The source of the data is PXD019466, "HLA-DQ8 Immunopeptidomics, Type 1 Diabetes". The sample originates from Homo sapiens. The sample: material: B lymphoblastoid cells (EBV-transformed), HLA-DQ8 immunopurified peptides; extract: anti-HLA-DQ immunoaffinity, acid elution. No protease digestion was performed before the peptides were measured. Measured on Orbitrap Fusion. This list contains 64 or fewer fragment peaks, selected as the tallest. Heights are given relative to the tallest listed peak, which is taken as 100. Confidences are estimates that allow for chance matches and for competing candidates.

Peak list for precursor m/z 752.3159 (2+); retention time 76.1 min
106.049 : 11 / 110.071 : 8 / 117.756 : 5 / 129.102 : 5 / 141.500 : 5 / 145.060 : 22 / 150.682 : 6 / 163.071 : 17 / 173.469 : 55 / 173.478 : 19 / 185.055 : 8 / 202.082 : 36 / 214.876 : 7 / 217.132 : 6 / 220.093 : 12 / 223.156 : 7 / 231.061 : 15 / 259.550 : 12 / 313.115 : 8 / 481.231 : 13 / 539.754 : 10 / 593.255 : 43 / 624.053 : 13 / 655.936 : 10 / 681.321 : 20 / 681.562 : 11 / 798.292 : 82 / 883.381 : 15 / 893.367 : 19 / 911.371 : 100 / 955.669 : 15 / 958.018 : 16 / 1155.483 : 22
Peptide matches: {"DDDDTVHLPFEGGS": "99%"}
Modifications: none; Chemical formula: C63H90N16O27; Monoisotopic mass: 1502.6161 Da; Error: +0.7 ppm; Matched intensity: 61%; Protein match: Sodium bicarbonate cotransporter 3 (SLC4A7, Q9Y6M7); Protein's organism: Homo sapiens; Precursor neutral mass: 1502.617 Da
Peaks accounted for: y1 106.049; H immonium 110.071; y2-H2O 145.060; y2 163.071; y3-H2O 202.082; y3 220.093; b2 231.061; y6 593.255; b7 798.292; a8 883.381; b8-H2O 893.367; b8 911.371; b10 1155.483